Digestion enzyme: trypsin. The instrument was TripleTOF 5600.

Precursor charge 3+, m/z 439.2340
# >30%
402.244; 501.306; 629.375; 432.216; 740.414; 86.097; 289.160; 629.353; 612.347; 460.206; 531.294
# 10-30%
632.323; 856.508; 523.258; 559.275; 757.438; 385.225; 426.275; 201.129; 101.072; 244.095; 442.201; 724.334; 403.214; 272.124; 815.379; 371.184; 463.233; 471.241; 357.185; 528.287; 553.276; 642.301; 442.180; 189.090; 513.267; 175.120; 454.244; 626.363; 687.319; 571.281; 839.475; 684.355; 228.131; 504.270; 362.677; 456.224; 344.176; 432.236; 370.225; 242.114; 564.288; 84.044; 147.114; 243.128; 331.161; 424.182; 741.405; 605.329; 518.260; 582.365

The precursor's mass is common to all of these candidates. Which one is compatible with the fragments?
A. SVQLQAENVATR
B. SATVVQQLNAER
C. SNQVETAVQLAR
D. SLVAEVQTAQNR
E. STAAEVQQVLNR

The answer is STAAEVQQVLNR, option E.

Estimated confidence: high
Matched peaks: imm(E-H2O) (84.044) | imm(L/I) (86.097) | imm(Q) (101.072) | y1 (175.120) | b2 (189.090) | b3-H2O (242.114) | internal AAE (272.124) | y2 (289.160) | b4 (331.161) | y3-NH3 (385.225) | y3 (402.244) | b5-H2O (442.201) | b5 (460.206) | y4 (501.306) | b6 (559.275) | y5-NH3 (612.347) | y5 (629.375) | b7 (687.319) | y6-NH3 (740.414) | y6 (757.438) | b8 (815.379) | y7-NH3 (839.475) | y7 (856.508)